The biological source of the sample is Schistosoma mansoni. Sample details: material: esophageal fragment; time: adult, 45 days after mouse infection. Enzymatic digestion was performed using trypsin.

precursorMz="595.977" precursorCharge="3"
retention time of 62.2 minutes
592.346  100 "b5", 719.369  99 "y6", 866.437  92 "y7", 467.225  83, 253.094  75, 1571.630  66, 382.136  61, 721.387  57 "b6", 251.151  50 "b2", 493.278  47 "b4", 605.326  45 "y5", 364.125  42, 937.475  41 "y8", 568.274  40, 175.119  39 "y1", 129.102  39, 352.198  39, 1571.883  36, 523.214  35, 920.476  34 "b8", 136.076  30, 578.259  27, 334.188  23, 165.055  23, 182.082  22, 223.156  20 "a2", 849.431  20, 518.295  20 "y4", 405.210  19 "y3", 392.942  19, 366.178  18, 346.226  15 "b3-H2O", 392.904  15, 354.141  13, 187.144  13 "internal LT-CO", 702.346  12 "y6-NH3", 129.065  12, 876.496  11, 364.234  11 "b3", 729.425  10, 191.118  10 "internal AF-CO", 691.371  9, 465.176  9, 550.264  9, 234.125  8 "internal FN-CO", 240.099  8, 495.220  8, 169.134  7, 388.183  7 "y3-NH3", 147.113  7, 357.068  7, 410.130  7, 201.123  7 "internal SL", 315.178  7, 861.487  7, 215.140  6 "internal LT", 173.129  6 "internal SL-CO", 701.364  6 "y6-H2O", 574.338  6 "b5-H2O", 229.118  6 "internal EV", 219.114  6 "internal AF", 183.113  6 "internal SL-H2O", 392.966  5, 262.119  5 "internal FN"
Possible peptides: {"HLLEVEQAFNSLTER": 0.99}
Modifications: none | Elemental formula: C78H124N22O26 | Bonds covered: 12 of 14